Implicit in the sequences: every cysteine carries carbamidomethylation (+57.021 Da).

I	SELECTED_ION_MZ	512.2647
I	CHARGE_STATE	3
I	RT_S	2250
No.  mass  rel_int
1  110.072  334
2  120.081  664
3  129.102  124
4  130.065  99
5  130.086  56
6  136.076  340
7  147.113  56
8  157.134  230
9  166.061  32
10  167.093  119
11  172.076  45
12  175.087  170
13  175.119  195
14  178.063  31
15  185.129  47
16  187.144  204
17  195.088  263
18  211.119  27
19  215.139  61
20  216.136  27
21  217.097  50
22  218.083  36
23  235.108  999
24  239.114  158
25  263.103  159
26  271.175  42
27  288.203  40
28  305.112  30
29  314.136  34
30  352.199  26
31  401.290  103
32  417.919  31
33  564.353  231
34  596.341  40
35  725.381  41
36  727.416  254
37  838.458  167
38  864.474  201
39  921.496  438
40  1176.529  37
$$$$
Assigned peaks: 175.119 y1, 288.203 y2, 401.290 y3, 564.353 y4, 727.416 y5, 864.474 y6, 921.496 y7, 263.103 b2, 271.175 y2-NH3, 235.108 a2, 167.093 int(HG-CO), 187.144 int(LT-CO), 195.088 int(HG), 211.119 int(TH-CO), 215.139 int(LT), 239.114 int(TH), 352.199 int(LTH), 110.072 immonium H, 120.081 immonium F, 136.076 immonium Y
Best match: DFLTHGHYYLIR (confidence 99%)
Modified residues: none
Chemical formula: C73H103N19O18
Calculated monoisotopic mass: 1533.7728 Da
Intensity explained: 78%
Backbone bonds with an ion: 8 of 11
Protein's organism: Sordaria macrospora
Measured neutral mass: 1533.772 Da
Stretches of unproven order: D1-F2, L3-H5

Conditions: In terms of species, the sample is from Sordaria macrospora. Recorded for this sample: genotype: wild type; medium: SWG medium. The protease here was trypsin. Which instrument and fragmentation? Q Exactive HF and HCD.